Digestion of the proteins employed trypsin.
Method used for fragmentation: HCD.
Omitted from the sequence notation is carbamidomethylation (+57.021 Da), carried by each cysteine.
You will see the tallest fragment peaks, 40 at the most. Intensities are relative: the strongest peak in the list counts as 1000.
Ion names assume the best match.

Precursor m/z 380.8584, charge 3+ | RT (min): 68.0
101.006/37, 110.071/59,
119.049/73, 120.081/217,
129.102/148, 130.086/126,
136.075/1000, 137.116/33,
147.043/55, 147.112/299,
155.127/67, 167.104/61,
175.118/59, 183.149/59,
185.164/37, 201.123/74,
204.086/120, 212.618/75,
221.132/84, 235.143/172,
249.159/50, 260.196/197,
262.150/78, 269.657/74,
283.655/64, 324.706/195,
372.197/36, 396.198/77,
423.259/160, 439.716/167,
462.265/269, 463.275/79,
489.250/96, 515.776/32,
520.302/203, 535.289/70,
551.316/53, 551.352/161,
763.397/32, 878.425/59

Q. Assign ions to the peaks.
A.
147.112: y1+ +K
535.289: y4+ +MKE
763.397: y6+ +DI
878.425: y7+ +D
439.716: y7++
489.250: y8++ +V
129.102: y1-H2O+
130.086: y1-NH3+
235.143: a2+
136.075: imm. Y

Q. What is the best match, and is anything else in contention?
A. YVDDIMKEK
Reliability: 0.99

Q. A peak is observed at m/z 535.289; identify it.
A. That's y4+ at m/z 535.289, in other words the last 4 residues (MKEK), charge 1+.

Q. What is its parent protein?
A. ELMO domain-containing protein 2 (ELMOD2, Q8IZ81), residues 73 to 81.